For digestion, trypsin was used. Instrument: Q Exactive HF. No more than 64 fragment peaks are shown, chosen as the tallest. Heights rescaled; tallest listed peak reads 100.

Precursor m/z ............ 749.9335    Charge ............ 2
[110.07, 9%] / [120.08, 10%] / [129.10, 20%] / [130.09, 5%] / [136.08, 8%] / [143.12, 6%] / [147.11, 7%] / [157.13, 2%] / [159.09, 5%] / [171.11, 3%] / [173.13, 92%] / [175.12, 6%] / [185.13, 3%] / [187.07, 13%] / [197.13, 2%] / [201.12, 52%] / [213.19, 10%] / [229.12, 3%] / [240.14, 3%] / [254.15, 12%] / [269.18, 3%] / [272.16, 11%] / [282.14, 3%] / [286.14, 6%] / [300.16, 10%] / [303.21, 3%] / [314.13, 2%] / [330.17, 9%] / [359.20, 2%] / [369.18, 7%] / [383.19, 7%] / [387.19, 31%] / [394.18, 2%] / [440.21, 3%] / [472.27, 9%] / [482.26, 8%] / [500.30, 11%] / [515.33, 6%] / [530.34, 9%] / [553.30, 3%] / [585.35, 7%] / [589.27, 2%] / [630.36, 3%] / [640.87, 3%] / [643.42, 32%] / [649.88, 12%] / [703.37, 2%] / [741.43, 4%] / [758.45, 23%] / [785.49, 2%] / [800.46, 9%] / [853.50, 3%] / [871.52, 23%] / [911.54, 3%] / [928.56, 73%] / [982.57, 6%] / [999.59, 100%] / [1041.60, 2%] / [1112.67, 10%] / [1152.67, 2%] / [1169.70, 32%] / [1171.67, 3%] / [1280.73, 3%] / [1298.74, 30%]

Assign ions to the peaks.
y1 +K	147.11
y2 +R	303.21
y4 +NI	530.34
y5 +I	643.42
y6 +D	758.45
y8 +GL	928.56
y9 +A	999.59
y9^2	500.30
y10 +I	1112.67
y11 +G	1169.70
y11^2	585.35
y12 +E	1298.74
y12^2	649.88
b2 +TV	201.12
b3 +E	330.17
b4 +G	387.19
y1-H2O	129.10
y1-NH3	130.09
y9-NH3	982.57
y11-NH3	1152.67
y12-H2O	1280.73
y12-H2O^2	640.87
b4-H2O	369.18
b5-H2O	482.26
b6-H2O	553.30
a2	173.13
a4	359.20
internal GI-CO	143.12
internal IA-CO	157.13
internal GI	171.11
internal IA	185.13
internal EG	187.07
internal VE	229.12
internal EGI-H2O	282.14
internal VEG	286.14
internal EGI	300.16

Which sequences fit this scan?
TVEGIAGLDINIRK (prob. 99%)

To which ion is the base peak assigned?
The peak at m/z 999.59 belongs to y9, i.e. the last 9 residues (AGLDINIRK), charge 1+.

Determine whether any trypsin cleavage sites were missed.
Cleavage did not occur after R13; the total is 1.

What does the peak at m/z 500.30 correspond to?
The peak at m/z 500.30 is y9^2: the last 9 residues (AGLDINIRK), charge 2+.